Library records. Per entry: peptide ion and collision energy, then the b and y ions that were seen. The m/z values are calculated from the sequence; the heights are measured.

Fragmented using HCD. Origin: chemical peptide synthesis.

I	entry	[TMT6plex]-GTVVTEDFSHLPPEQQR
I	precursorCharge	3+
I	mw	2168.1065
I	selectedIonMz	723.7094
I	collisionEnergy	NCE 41
Mass      height    ion
175.12    160       y1+
287.19    30        b1+
303.18    70        y2+
329.17    50        y5++
377.70    60        y6++
388.24    120       b2+
431.24    130       y3+
487.31    420       b3+
560.28    60        y4+
586.38    360       b4+
657.33    160       y5+
687.42    130       b5+
754.38    999       y6+
816.47    100       b6+
867.47    160       y7+
931.49    539       b7+
1078.56   90        b8+
1165.59   150       b9+
$$$$

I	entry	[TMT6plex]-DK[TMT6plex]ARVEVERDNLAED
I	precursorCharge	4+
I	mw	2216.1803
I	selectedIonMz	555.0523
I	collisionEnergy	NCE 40
Mass      height    ion
134.04    922       y1+
263.09    58        y2+
310.54    269       b4+++
334.12    38        y3+
345.20    250       b1+
351.73    96        b2++
386.57    230       b6+++
387.25    96        b3++
419.60    58        b7+++
462.61    154       b8+++
514.64    96        b9+++
552.99    519       b10+++
579.36    135       b6++
591.00    999       b11+++
625.00    173       y14+++
628.69    557       b12+++
652.37    788       b13+++
693.41    96        b8++
695.39    269       b14+++
832.38    38        y7+
886.00    96        b11++
1060.49   58        y9+
$$$$

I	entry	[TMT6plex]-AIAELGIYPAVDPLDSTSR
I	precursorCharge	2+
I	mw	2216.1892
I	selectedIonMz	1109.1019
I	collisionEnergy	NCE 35
Mass      height    ion
175.12    40        y1+
262.15    10        y2+
301.21    210       b1+
363.20    10        y3+
414.29    190       b2+
450.23    320       y4+
485.33    140       b3+
565.26    20        y5+
614.37    320       b4+
727.46    170       b5+
775.39    999       y7+
784.48    330       b6+
890.42    20        y8+
897.56    250       b7+
1060.62   170       b8+
1157.58   130       y11+
1228.71   10        b10+
1320.64   70        y12+
1327.78   10        b11+
1433.73   20        y13+
1442.81   70        b12+
1490.75   80        y14+
1603.83   40        y15+
1732.88   20        y16+
1803.91   30        y17+
1917.00   20        y18+
$$$$

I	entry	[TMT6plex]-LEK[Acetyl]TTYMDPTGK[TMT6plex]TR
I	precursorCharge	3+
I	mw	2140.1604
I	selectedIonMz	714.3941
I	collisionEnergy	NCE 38
Mass      height    ion
175.12    40        y1+
276.17    10        y2+
343.25    60        b1+
345.73    10        y4++
396.25    10        y5++
444.78    999       y6++
472.30    70        b2+
642.40    70        b3+
690.45    10        y4+
743.45    50        b4+
844.50    50        b5+
888.55    90        y6+
1003.57   10        y7+
1007.56   20        b6+
1138.60   10        b7+
1253.63   80        b8+
$$$$

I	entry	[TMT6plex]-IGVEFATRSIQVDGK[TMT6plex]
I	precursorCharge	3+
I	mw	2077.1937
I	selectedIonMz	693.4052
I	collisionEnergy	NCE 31
Mass      height    ion
343.25    340       b1+
376.28    159       y1+
388.23    34        y5++
400.28    91        b2+
433.30    999       y2+
499.34    102       b3+
548.32    250       y3+
552.32    170       b8++
566.34    23        y8++
595.84    68        b9++
616.86    34        y9++
628.39    182       b4+
647.39    170       y4+
652.38    91        y10++
716.41    79        b11++
725.91    238       y11++
765.95    45        b12++
775.46    159       b5+
790.44    91        y12++
823.46    488       b13++
839.97    34        y13++
846.49    57        b6+
868.48    307       y14++
888.54    23        y6+
947.54    23        b7+
975.57    45        y7+
$$$$

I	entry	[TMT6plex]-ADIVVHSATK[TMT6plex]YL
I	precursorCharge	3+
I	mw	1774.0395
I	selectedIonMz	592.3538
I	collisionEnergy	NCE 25
Mass      height    ion
416.23    80        b2+
432.76    999       b6++
476.28    719       b7++
511.80    280       b8++
524.80    920       y7++
562.32    160       b9++
574.34    160       y8++
628.39    440       b4+
652.42    160       y3+
680.41    160       y10++
727.46    999       b5+
753.47    400       y4+
824.51    440       y5+
911.54    840       y6+
1048.60   120       y7+
$$$$

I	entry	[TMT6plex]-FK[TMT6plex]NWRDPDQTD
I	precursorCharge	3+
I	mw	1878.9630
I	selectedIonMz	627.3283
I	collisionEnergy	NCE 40
Mass      height    ion
134.04    592       y1+
235.09    851       y2+
367.75    333       b2++
377.24    407       b1+
424.77    999       b3++
517.81    518       b4++
575.23    259       y5+
595.86    370       b5++
653.38    407       b6++
752.37    185       y10++
759.42    740       b8++
823.45    185       b9++
$$$$

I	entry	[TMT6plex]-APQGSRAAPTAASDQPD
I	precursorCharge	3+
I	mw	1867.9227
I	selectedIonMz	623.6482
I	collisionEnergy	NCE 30
Mass      height    ion
134.04    40        y1+
231.10    969       y2+
301.21    70        b1+
484.78    60        b8++
583.83    70        b10++
619.35    300       b11++
654.86    290       b12++
698.38    150       b13++
755.89    659       b14++
819.92    999       b15++
$$$$

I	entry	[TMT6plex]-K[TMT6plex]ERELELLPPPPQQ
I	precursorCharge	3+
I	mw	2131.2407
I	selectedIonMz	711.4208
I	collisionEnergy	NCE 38
Mass      height    ion
147.08    100       y1+
275.14    10        y2+
372.19    110       y3+
436.79    10        b3++
469.24    290       y4+
501.31    20        b4++
557.85    30        b5++
566.29    80        y5+
622.37    509       b6++
663.35    70        y6+
678.92    569       b7++
716.47    10        b2+
735.46    999       b8++
783.98    120       b9++
832.51    40        b10++
881.04    10        b11++
1243.74   20        b6+
1356.83   20        b7+
1469.91   10        b8+
$$$$

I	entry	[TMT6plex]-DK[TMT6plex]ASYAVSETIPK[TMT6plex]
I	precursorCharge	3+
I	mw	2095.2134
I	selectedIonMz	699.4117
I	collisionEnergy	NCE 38
Mass      height    ion
237.17    40        y2++
345.20    110       b1+
351.73    20        b2++
376.28    210       y1+
387.25    50        b3++
430.77    230       b4++
473.33    999       y2+
512.30    330       b5++
547.82    470       b6++
586.41    40        y3+
597.35    190       b7++
640.87    100       b8++
687.46    30        y4+
702.46    20        b2+
705.39    80        b9++
755.91    20        b10++
773.49    20        b3+
816.50    10        y5+
860.52    40        b4+
903.53    30        y6+
1023.59   50        b5+
1094.62   60        b6+
1193.69   20        b7+
1280.73   10        b8+
1409.77   10        b9+
$$$$